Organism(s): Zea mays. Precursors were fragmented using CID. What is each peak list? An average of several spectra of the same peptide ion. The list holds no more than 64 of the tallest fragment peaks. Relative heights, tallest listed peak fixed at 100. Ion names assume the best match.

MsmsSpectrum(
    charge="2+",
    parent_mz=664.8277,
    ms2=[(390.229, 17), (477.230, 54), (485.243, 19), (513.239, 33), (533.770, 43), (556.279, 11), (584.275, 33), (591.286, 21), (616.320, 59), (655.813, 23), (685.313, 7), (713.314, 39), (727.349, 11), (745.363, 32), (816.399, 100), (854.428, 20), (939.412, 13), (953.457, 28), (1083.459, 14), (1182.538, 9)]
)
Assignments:
mz,ion
390.229,y4
616.320,y6
745.363,y7
816.399,y8
953.457,y9
477.230,y9++
533.770,y10++
591.286,y11++
513.239,b4
584.275,b5
713.314,b6
939.412,b8
1083.459,b10
1182.538,b11
727.349,y7-H2O
485.243,a4
556.279,a5
685.313,a6
655.813,parent-H2O++
Sequences that fit:
  FDLHAEPESGVK	99%
Calculated mass: 1327.6408 Da | Intensity explained: 97%